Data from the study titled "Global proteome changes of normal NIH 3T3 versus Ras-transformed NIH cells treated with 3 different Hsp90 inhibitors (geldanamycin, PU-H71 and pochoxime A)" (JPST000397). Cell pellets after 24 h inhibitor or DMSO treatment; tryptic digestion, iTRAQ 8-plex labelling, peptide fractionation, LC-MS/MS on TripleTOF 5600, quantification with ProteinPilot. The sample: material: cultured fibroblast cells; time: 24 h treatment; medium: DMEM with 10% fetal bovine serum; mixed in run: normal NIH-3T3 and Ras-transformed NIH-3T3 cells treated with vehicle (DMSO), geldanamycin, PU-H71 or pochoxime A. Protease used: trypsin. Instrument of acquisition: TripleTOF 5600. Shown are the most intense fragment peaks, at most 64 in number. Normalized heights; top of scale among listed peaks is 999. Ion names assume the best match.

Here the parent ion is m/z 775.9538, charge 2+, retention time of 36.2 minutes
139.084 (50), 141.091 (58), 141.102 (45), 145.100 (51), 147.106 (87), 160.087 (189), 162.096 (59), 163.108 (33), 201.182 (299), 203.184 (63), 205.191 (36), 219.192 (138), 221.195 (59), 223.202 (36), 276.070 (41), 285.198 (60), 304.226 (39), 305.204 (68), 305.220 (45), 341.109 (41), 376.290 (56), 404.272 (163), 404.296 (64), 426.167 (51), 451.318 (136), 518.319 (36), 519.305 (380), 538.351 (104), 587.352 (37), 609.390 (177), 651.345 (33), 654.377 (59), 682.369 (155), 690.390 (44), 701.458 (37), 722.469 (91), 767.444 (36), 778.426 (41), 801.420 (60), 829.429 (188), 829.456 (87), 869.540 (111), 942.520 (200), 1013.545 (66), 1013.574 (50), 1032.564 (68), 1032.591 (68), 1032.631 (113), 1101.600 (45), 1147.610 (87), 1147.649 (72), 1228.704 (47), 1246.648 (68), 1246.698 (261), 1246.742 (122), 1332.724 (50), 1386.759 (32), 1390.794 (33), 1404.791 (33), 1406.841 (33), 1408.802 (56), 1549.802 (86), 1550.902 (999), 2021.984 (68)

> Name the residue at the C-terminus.
Residue: lysine (K).

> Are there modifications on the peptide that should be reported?
Yes. To be listed: an iTRAQ 8-plex tag on the N-terminus and an iTRAQ 8-plex tag on K8.

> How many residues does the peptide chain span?
8 amino acid residues.

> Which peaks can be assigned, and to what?
1550.902	parent
519.305	b2
942.520	b5
829.429	b4
609.390	y3
682.369	b3
451.318	y1
869.540	y5
538.351	y2
722.469	y4
1147.649	y7
1032.591	y6
654.377	a3
376.290	a1
426.167	int DYF
1013.574	b6
767.444	parent-NH3++

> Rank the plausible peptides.
1. (itraq8)-VDYFIASK(itraq8) (confidence 99%)